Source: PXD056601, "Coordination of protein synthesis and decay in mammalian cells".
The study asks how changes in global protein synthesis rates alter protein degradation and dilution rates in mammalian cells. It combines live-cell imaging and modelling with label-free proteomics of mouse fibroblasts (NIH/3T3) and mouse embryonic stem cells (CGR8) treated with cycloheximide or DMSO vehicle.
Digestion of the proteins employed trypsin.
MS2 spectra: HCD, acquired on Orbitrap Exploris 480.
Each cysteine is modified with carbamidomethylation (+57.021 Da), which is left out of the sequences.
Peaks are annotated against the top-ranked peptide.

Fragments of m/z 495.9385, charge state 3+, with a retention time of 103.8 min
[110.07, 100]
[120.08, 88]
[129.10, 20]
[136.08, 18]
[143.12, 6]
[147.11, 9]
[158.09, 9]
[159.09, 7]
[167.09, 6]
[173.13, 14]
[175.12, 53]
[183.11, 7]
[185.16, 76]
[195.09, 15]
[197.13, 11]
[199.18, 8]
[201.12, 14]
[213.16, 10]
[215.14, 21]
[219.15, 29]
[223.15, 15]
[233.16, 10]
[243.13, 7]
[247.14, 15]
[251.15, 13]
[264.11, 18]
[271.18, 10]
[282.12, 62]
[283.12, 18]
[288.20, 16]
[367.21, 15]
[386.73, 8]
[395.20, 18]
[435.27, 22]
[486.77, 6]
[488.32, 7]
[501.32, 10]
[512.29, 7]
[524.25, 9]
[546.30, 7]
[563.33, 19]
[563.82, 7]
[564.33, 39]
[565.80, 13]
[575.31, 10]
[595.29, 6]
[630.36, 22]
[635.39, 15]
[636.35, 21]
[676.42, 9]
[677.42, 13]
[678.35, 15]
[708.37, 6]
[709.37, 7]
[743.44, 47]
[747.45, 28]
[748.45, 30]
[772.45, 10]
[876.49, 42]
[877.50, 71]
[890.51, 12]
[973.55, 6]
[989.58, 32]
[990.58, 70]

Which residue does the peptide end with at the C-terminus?
Arginine, symbol R.

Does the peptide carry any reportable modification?
No, there is none to report.

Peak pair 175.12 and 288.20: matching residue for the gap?
Delta = 113.08; match: leucine or isoleucine (L/I) (residue mass 113.08).

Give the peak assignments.
110.07	imm(H)
120.08	imm(F)
175.12	y1
215.14	a2
288.20	y2
635.39	y5
565.80	y10^2
271.18	y2-NH3
772.45	y6
158.09	y1-NH3
386.73	y6^2
243.13	b2
488.32	y4
486.77	y8^2

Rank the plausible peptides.
- EILSAAEHFSLIR (very high)
Looks chimeric with: VISGHLEALQFLR (3+), giving b2 213.16, y3 435.27, y4 563.33, y5 676.42, y6 747.45, y7 876.49, y8 989.58